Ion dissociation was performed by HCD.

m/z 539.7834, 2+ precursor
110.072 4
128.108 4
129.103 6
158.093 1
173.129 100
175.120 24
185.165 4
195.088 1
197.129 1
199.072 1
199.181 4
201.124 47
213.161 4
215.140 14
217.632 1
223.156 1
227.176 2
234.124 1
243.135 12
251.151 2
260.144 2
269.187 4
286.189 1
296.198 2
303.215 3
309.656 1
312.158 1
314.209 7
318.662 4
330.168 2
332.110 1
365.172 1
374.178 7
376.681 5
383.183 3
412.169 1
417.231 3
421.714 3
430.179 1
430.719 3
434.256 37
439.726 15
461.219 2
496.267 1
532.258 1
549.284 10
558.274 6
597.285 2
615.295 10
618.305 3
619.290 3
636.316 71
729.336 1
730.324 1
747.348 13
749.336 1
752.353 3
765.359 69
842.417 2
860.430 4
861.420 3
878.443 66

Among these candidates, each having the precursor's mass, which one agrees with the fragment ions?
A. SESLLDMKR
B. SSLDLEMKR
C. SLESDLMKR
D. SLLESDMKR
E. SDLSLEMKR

(D)
Totals of matched b and y ions: 5 for A, 4 for B, 8 for C, 13 for D and 4 for E.

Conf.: very high
Explained peaks: y1 +R 175.120 | y2 +K 303.215 | y3 +M 434.256 | y4 +D 549.284 | y5 +S 636.316 | y5++ 318.662 | y6 +E 765.359 | y6++ 383.183 | y7 +L 878.443 | y7++ 439.726 | y8++ +L 496.267 | b2 +SL 201.124 | b3 +L 314.209 | y1-NH3 158.093 | y2-NH3 286.189 | y3-NH3 417.231 | y4-NH3 532.258 | y5-H2O 618.305 | y5-NH3 619.290 | y5-H2O++ 309.656 | y6-H2O 747.348 | y6-H2O++ 374.178 | y7-H2O 860.430 | y7-NH3 861.420 | y7-H2O++ 430.719 | b3-H2O 296.198 | a2 173.129 | LL-CO internal 199.181 | LE-CO internal 215.140 | LL internal 227.176 | LE internal 243.135 | MK internal 260.144 | LES-H2O internal 312.158 | LES internal 330.168 | ESD internal 332.110